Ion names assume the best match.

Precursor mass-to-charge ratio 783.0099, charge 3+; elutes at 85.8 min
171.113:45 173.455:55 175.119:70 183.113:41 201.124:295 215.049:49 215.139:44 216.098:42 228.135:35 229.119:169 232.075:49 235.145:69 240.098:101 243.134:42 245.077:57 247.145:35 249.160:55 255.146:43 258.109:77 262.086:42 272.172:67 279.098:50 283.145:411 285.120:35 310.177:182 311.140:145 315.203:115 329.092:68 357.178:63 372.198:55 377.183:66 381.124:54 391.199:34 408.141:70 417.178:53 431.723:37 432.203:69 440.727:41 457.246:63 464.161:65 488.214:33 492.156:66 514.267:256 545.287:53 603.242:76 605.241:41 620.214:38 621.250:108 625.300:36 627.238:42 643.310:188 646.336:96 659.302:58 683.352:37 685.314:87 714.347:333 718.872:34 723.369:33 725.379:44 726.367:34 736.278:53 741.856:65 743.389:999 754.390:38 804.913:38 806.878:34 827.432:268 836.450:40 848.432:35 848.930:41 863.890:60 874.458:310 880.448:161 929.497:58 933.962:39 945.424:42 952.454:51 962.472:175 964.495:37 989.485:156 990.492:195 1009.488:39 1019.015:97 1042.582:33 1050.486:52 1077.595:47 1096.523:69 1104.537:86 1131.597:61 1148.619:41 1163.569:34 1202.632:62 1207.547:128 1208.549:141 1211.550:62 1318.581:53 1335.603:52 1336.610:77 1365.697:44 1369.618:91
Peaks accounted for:
  175.119 y1 +R
  272.172 y2 +P
  432.203 y3 +C[Carbamidomethyl]
  545.287 y4 +L
  646.336 y5 +T
  743.389 y6 +P
  372.198 y6^2
  880.448 y7 +H
  440.727 y7^2
  1009.488 y8 +E
  1096.523 y9 +S
  1211.550 y10 +D
  1369.618 y12 +GT
  685.314 y12^2
  741.856 y13^2 +L
  863.890 y15^2 +DE
  945.424 y16^2 +Y
  621.250 b4
  736.278 b5 +D
  255.146 y2-NH3
  725.379 y6-H2O
  726.367 y6-NH3
  431.723 y7-H2O^2
  603.242 b4-H2O
  408.141 internal YDE
Possible identities: {"C[Pyro-carbamidomethyl]WKYDELGTDSEHPTLC[Carbamidomethyl]PR": "medium, 70%"}
Measured neutral mass: 2346.008 Da

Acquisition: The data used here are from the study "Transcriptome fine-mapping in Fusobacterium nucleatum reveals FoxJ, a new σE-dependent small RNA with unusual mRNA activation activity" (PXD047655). Taxonomy: Fusobacterium nucleatum subsp. nucleatum ATCC 23726. Digestion was done with trypsin. For these measurements the instrument was Orbitrap Fusion and fragmentation was done by HCD.